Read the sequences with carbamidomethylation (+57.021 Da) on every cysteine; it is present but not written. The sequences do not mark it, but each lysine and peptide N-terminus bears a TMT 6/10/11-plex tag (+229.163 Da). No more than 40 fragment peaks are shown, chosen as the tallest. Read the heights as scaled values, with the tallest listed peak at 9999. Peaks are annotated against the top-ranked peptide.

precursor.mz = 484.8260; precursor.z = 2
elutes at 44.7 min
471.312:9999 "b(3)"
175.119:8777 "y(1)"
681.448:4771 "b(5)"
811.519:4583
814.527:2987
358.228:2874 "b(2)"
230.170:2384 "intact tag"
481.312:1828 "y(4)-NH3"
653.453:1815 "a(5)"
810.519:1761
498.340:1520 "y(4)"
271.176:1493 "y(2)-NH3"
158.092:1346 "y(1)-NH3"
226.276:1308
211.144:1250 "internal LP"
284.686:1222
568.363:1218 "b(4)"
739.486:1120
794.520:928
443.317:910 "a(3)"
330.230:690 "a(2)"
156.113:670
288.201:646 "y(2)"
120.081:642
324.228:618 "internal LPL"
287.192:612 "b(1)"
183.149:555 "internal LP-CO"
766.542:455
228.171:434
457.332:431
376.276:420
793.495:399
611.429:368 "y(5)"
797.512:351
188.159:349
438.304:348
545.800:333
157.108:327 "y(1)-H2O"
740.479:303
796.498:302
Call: GALPLLR
Conf.: high
Formula: C42[13C]4H82N11[15N]O10; Theoretical neutral mass: 967.6381 Da; Precursor mass error: -0.7 ppm; Share of listed intensity explained: 69%; Cleavages seen: 6 of 6; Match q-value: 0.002; Measured neutral mass: 967.637 Da; Stretches of unproven order: none

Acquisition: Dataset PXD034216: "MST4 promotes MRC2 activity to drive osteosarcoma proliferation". Sample organism: Homo sapiens. Experimental condition: strain: SaOS-2; material: osteosarcoma cells; tmt mix: MST4 overexpression and empty vector control, three replicates each. Cleavage enzyme: trypsin. The measurements used Orbitrap Fusion as the mass spectrometer and HCD for fragmentation.